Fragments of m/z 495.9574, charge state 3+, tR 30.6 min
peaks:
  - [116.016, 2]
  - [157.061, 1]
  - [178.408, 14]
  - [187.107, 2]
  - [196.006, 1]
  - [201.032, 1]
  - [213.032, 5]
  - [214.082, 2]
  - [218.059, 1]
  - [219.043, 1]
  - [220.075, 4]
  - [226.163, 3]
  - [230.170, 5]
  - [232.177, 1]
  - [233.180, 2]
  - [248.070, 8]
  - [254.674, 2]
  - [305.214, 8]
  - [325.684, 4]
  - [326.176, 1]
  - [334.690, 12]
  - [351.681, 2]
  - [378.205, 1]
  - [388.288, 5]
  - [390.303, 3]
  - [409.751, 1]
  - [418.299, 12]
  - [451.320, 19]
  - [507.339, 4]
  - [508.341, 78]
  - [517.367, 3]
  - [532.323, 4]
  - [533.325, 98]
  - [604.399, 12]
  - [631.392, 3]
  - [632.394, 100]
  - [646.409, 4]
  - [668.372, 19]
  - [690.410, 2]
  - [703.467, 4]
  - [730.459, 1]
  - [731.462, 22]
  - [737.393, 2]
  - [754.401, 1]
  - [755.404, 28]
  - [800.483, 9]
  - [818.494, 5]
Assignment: [+304.2071]-LDVVSC[+57.0215]GK[+304.2071] (near certain, 99%)
Molecular formula: C52[13C]14H114N12[15N]4O19S; Calculated monoisotopic mass: 1484.8518 Da; Bond coverage: 7 of 7; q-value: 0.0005; Neutral mass: 1484.850 Da
Peak assignments:
| m/z | ion |
|---|---|
| 451.320 | y1+ |
| 226.163 | y1++ |
| 508.341 | y2+ |
| 254.674 | y2++ |
| 668.372 | y3+ |
| 334.690 | y3++ |
| 755.404 | y4+ |
| 378.205 | y4++ |
| 418.299 | b1+ |
| 533.325 | b2+ |
| 632.394 | b3+ |
| 731.462 | b4+ |
| 818.494 | b5+ |
| 326.176 | y3-NH3++ |
| 737.393 | y4-H2O+ |
| 800.483 | b5-H2O+ |
| 390.303 | a1+ |
| 604.399 | a3+ |
| 703.467 | a4+ |
| 187.107 | internal-VS |
| 218.059 | internal-C[+57.0215]G |
| 220.075 | internal-SC[+57.0215]-CO |
| 248.070 | internal-SC[+57.0215] |
| 305.214 | intact tag |

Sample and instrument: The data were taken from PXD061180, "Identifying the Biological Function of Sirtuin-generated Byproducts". The analysed material came from Homo sapiens. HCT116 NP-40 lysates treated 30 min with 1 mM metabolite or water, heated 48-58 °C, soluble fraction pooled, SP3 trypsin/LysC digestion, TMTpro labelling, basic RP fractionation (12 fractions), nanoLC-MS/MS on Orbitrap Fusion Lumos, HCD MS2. Sample details: strain: HCT116; material: cell lysate; extract: soluble fraction after 48-58 °C heat gradient; multiplexed treatments: water control, O-acetyl-ADP-ribose, ADP-ribose, nicotinamide, NAD, AMP (1 mM each). The digestion used trypsin. Which instrument and fragmentation? Orbitrap Fusion Lumos and HCD.